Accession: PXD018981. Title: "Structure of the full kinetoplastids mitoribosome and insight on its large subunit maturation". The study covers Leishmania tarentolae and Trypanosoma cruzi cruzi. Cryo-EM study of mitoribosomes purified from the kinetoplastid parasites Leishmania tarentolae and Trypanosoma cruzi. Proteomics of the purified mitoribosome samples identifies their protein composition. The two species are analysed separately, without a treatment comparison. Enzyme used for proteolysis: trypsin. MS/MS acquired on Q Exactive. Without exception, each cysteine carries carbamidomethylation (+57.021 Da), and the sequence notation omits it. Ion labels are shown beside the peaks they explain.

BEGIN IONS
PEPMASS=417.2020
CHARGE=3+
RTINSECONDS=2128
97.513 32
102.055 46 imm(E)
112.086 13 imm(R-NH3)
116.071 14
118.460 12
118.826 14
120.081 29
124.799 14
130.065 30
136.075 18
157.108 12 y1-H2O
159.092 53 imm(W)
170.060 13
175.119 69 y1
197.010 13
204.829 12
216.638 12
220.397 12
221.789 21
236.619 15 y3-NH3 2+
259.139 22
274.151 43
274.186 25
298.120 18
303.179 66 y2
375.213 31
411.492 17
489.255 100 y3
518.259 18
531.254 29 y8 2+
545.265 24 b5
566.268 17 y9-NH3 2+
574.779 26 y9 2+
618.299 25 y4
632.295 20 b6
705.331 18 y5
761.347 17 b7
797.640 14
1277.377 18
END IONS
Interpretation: TSREASEWQR
Certainty: 99%
Close rivals: none found
Modifications: none
Monoisotopic mass: 1248.5847 Da
Explained intensity: 55%
Neutral mass: 1248.584 Da
Order not fixed by the main ion series: R3-A5